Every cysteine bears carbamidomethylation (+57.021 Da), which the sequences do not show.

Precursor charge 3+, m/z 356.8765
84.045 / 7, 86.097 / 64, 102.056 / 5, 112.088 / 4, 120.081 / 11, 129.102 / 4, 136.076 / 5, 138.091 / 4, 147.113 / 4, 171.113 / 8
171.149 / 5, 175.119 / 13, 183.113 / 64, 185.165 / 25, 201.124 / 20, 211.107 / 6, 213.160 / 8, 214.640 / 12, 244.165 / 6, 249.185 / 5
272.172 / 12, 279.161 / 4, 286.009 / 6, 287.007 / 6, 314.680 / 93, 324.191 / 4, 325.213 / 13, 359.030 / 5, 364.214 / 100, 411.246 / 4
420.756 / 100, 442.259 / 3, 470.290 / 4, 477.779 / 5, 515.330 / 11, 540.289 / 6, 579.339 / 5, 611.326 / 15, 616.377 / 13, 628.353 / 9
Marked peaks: 175.119 is y1 +R; 272.172 is y2 +P; 214.640 is y3++ +R; 279.161 is y4++ +E; 628.353 is y5 +A; 314.680 is y5++; 364.214 is y6++ +V; 420.756 is y7++ +L; 470.290 is y8++ +V; 411.246 is y3-NH3; 540.289 is y4-NH3; 611.326 is y5-NH3; 211.107 is b2-H2O; 324.191 is b3-H2O; 102.056 is a1; 201.124 is a2; 171.113 is VA internal; 185.165 is VL-CO internal; 213.160 is VL internal; 84.045 is E-H2O immonium; 86.097 is L/I immonium; 112.088 is R-NH3 immonium
Ranking:
1. EVLVAERPR 99%
PTMs: none | Chemical formula: C46H81N15O14 | Theoretical neutral mass: 1067.6087 Da | Backbone bonds with an ion: 8 of 8 | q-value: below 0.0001 | Protein match: Molecular chaperone Hsp18 (Small heat shock protein) (Hsp18, Q0RIJ5) | Location: 79-87 | Order not shown by the fragments: none

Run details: The sample is from Frankia alni ACN14a. Conditions of this sample: strain: ACN14a. The protein sample was treated with trypsin for digestion. Acquired on Q Exactive.